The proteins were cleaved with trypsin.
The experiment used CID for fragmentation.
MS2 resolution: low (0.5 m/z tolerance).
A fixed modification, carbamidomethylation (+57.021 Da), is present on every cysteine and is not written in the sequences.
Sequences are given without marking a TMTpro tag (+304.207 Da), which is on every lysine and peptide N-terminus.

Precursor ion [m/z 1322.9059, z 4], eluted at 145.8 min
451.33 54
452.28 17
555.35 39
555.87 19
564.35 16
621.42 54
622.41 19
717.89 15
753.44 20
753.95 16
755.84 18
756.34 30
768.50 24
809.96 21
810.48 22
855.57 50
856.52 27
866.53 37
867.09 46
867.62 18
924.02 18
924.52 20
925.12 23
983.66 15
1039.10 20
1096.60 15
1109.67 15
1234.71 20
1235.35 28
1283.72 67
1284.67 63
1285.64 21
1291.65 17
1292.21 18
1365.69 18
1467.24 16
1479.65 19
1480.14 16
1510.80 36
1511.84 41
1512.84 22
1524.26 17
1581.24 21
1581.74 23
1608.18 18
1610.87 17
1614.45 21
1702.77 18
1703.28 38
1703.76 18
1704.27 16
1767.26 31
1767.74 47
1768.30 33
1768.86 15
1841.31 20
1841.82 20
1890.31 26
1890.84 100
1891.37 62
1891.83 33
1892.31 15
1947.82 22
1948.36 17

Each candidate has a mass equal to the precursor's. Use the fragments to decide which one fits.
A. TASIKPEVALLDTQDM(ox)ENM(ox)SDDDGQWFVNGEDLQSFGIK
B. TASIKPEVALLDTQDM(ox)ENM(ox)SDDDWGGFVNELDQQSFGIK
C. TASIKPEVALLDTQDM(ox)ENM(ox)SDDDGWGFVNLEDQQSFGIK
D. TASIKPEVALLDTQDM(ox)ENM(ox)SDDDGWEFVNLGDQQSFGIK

Candidate D, TASIKPEVALLDTQDM(ox)ENM(ox)SDDDGWEFVNLGDQQSFGIK. A count of matched b and y ions gives 22 for A, 21 for B, 21 for C and 26 for D.

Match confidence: 0.98
Labelled peaks: y1+ 451.33 | y1+ iso1 452.28 | b5++ 555.35 | b3+ or y2+ 564.35 | y3+ 621.42 | y3+ iso1 622.41 | b8++ 717.89 | b9++ 753.44 | y11++ 755.84 | y4+ 768.50 | b10++ 810.48 | y5+ 855.57 | y5+ iso1 856.52 | b11++ 866.53 | b12++ 924.02 | y6+ 983.66 | b14++ 1039.10 | b15++ 1096.60 | b5+ 1109.67 | y9+ 1283.72 | y9+ iso1 1284.67 | b18++ 1291.65 | y23-H2O++ 1467.24 | y11+ 1510.80 | y11+ iso1 1511.84 | b23++ 1581.24 | b25++ 1702.77 | b26++ 1767.26 | b28++ 1890.31